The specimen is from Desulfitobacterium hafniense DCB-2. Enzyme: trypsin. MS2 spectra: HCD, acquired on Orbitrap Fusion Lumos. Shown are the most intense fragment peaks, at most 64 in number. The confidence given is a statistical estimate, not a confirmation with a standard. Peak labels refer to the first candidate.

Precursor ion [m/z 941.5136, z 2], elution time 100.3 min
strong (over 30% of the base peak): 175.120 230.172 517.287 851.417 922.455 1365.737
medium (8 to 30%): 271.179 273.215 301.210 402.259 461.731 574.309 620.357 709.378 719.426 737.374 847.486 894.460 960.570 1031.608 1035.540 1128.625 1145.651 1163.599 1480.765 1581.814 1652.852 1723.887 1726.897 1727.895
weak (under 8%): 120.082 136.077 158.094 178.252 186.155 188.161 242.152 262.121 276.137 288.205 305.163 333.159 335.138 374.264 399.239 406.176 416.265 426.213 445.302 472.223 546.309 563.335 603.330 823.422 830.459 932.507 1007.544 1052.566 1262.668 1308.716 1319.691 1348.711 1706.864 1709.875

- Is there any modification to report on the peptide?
  Yes. What should be reported: a TMT 6/10/11-plex tag on the N-terminus.

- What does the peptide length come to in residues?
  16 residues in total.

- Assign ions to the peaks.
  y1 +R (175.12), y2 +L (288.21), y4 +GA (416.27), y5 +F (563.34), y6 +G (620.36), y7 +V (719.43), y8 +Q (847.49), y9 +I (960.57), y10 +A (1031.61), y11 +N (1145.65), y12 +Y (1308.72), y13 +G (1365.74), y14 +D (1480.77), y15 +T (1581.81), b1 +(tmt)-A (301.21), b2 +T (402.26), b3 +D (517.29), b4 +G (574.31), b5 +Y (737.37), b6 +N (851.42), b7 +A (922.46), b8 +I (1035.54), b9 +Q (1163.60), b10 +V (1262.67), b11 +G (1319.69), y1-NH3 (158.09), y2-NH3 (271.18), y4-NH3 (399.24), y5-NH3 (546.31), y6-NH3 (603.33), y8-NH3 (830.46), y11-NH3 (1128.63), y13-NH3 (1348.71), a1 (273.22), a2 (374.26), a5 (709.38), a6 (823.42), a7 (894.46), a8 (1007.54), prec-H2O++ (932.51), int(IQ) (242.15), int(GFG) (262.12), int(FGA) (276.14), int(GFGA) (333.16), int(GYN) (335.14), int(GYNA) (406.18), Imm-F (120.08), Imm-Y (136.08), whole tag (230.17)

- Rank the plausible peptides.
  (tmt)-ATDGYNAIQVGFGALR
Estimated probability: 99%

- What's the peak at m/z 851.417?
  Assignment for m/z 851.417: b6, i.e. the first 6 residues (ATDGYN), charge 1+.

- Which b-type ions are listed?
  b1, b2, b3, b4, b5, b6, b7, b8, b9, b10 and b11.